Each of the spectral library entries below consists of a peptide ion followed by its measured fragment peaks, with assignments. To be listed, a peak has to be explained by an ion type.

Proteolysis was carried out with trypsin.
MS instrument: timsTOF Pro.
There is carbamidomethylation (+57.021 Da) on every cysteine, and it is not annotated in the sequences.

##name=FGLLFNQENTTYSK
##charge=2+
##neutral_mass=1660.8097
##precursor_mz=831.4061
MZ | Abund (%) | Annotation
318.18 | 85 | b3
397.20 | 10 | y3
403.26 | 22 | a4
431.26 | 46 | b4
498.25 | 28 | y4
550.33 | 33 | a5
578.32 | 50 | b5
599.30 | 9 | y5
607.76 | 6 | y10-17^2+
664.30 | 7 | y11-17^2+
672.82 | 13 | y11^2+
692.37 | 22 | b6
713.34 | 46 | y6
729.36 | 6 | y12^2+
803.40 | 15 | b7-17
820.42 | 13 | b7
822.90 | 45 | parent-17^2+
842.38 | 64 | y7
970.44 | 45 | y8
1046.48 | 7 | b9-17
1084.48 | 100 | y9
1231.55 | 61 | y10
1232.55 | 77 | y10 13C
//
Match probability: 99%